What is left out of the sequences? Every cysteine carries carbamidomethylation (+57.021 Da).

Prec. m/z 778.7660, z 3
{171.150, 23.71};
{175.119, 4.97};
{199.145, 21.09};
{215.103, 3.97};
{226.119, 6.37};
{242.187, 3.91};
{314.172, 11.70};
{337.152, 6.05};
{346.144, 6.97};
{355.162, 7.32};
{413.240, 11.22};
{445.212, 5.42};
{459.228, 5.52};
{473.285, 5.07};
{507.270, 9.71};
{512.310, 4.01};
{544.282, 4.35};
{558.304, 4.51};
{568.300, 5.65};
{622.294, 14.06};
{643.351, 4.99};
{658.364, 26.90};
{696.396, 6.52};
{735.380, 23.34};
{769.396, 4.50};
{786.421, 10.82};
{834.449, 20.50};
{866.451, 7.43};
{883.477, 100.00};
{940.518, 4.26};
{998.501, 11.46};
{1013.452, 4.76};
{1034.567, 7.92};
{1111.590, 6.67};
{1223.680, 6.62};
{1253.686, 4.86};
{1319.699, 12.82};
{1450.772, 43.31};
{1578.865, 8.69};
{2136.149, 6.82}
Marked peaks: a2 (171.150); y1 (175.119); b2 (199.145); internal VD (215.103); internal PQ (226.119); internal LK (242.187); internal VVD (314.172); internal DVM (346.144); b4 (413.240); internal VDVM (445.212); internal DVML (459.228); y4 (473.285); b5 (512.310); internal PEILD (568.300); b6 (643.351); y6 (658.364); y7-NH3 (769.396); y7 (786.421); y8-NH3 (866.451); y8 (883.477); y9 (998.501); y10 (1111.590); y13 (1450.772); y14 (1578.865); y19 (2136.149)
First choice: VVVDVMLKPEILDPQGQAVQR
Posterior probability: 99%
Elemental formula: C103H176N28O31S
Calculated mass: 2333.2777 Da
Precursor mass error: -0.7 ppm
Matched intensity: 72%
From protein: Phosphoribosylformylglycinamidine synthase subunit PurS (purS, A0ABY3Z3E5)
Residues: 4-24
Observed mass: 2333.276 Da

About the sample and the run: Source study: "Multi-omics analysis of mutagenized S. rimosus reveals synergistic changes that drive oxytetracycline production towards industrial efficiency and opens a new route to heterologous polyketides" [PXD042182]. Sample source (organism): Streptomyces rimosus subsp. rimosus. Conditions of this sample: material: cells. Proteins were cut into peptides with trypsin. The instrument in this experiment was Q Exactive HF. Processing: isotope clusters collapsed and converted to charge 1; other peaks left as measured.